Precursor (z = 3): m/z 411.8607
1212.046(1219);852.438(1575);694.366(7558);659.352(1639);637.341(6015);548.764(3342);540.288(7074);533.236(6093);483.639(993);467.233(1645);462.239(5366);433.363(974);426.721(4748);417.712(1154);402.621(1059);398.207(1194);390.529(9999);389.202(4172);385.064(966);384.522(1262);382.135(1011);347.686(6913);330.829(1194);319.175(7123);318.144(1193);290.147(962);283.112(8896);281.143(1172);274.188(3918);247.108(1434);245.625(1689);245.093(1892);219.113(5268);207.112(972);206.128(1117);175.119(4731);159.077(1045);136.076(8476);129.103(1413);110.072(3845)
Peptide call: M(ox)YAGTGPEHVR
Probability: 0.99
Molecular formula: C52H80N16O17S
Theoretical neutral mass: 1232.5608 Da
Bond coverage: 9 of 10
Organism: Homo sapiens
Precursor neutral mass: 1232.560 Da
Fragment assignments: Imm-H (110.07), Imm-Y (136.08), internal-GT (159.08), y1 (175.12), y3++ (206.13), b2-CH4SO (247.11), y2 (274.19), a2 (283.11), b3-CH4SO (318.14), y5++ (319.18), y6++ (347.69), y7-H2O++ (389.20), p-CH4SO+++ (390.53), y7++ (398.21), y8-H2O++ (417.71), y8++ (426.72), y9++ (462.24), b6-CH4SO (533.24), y4 (540.29), y5 (637.34), y6 (694.37), y8 (852.44)

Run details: Source species: Homo sapiens. Fragmented using HCD.